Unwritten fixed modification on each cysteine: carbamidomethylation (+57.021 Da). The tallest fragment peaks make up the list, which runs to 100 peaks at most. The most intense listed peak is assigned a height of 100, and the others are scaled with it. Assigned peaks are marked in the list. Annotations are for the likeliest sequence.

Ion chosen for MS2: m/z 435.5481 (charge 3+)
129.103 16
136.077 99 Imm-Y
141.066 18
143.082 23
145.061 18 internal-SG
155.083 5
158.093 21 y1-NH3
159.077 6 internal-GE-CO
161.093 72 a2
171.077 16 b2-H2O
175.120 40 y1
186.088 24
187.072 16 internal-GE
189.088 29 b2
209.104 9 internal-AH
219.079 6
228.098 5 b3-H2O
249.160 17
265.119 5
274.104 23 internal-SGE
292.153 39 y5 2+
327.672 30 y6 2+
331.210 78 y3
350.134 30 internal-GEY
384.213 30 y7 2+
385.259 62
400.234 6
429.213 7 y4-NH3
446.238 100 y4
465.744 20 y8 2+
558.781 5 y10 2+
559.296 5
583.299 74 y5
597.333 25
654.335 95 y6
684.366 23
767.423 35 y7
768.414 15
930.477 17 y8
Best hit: TSGEYLAHN(+0.98)GVR
How sure: confident, 99%
Formula: C55H85N17O20
Share of listed intensity explained: 78%
Bond coverage: 8 of 11
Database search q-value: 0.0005

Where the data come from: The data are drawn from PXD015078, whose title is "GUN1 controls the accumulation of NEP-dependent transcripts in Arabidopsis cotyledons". Source species: Arabidopsis thaliana. The proteins were cleaved with trypsin. Acquisition was done on Q Exactive.